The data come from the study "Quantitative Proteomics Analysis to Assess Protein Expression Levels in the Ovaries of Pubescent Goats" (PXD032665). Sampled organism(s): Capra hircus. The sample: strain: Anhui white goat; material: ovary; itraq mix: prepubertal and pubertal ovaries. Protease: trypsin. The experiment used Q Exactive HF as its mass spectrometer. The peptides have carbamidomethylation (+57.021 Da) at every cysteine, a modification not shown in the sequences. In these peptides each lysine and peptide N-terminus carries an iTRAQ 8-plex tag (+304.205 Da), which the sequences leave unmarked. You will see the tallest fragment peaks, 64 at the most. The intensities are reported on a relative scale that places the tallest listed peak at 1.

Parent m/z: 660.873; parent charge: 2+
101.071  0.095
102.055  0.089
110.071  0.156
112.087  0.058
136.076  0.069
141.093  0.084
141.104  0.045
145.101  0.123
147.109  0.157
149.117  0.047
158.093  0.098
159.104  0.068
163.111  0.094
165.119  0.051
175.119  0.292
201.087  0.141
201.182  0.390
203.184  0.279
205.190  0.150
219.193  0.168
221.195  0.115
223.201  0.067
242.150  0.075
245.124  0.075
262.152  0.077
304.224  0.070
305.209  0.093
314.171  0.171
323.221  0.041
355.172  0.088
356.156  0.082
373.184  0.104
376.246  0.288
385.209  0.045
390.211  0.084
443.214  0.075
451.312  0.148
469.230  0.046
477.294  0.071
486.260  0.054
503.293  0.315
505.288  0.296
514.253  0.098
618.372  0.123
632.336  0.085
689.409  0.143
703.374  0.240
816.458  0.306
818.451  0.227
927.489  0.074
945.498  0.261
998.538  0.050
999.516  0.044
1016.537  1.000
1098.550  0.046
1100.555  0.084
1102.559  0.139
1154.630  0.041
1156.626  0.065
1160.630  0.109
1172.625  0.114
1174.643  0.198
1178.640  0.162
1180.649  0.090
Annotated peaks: 503.293 [y_4], 816.458 [y_7], 505.288 [b_2], 175.119 [y_1], 376.246 [b_1], 945.498 [y_8], 703.374 [y_6], 818.451 [b_5], 314.171 [int(EIA)], 689.409 [b_4], 618.372 [b_3], 373.184 [y_3-NH3], 158.093 [y_1-NH3], 101.071 [Q immonium], 102.055 [E immonium], 632.336 [y_5], 390.211 [y_3], 262.152 [y_2], 443.214 [int(EIAE)], 245.124 [y_2-NH3], 927.489 [y_8-H2O], 477.294 [a_2], 112.087 [R-NH3 immonium], 486.260 [y_4-NH3]
Top candidate: AEIAEIQSR (confident, 99%)
Modified residues: only the fixed ones; Chemical formula: C49[13C]7H97N16[15N]O19; Matched intensity: 42%